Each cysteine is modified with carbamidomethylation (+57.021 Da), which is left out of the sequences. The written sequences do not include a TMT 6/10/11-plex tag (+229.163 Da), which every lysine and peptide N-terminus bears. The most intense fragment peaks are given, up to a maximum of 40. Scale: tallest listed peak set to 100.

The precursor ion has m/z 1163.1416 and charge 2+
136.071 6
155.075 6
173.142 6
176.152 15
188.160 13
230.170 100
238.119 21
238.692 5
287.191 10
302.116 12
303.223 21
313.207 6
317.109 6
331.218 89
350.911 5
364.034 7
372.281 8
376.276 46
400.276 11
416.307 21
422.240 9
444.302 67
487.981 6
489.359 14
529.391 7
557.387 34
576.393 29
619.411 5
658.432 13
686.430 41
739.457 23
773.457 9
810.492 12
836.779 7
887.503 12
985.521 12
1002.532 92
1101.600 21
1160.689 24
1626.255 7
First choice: TILESNDVPGM(ox)LAYSLK
Assignment confidence: 99%
Chemical formula: C98[13C]8H175N21[15N]2O32S; Calculated monoisotopic mass: 2324.2703 Da; Precursor error: -0.7 ppm; Source protein: 26S proteasome non-ATPase regulatory subunit 1 (PSMD1, Q99460); Position in protein: 166-182; Order not fixed by the main ion series: P9-L12
Marked peaks: 230.170 (cleaved tag); 1002.532 (b7); 331.218 (b1); 444.302 (b2); 376.276 (y1); 686.430 (b4); 557.387 (b3); 576.393 (y3); 1160.689 (y9-CH4SO); 739.457 (y4); 1101.600 (b8); 416.307 (a2); 303.223 (a1); 489.359 (y2); 658.432 (a4); 302.116 (int. PGM(ox)); 810.492 (y5); 887.503 (b6); 773.457 (b5); 529.391 (a3); 317.109 (int. SND)

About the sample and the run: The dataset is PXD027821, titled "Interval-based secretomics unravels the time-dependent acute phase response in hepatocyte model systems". Sample: Homo sapiens. Experimental condition: material: secretome (cell culture supernatant). The proteins had been digested by trypsin. Acquisition was done on Q Exactive.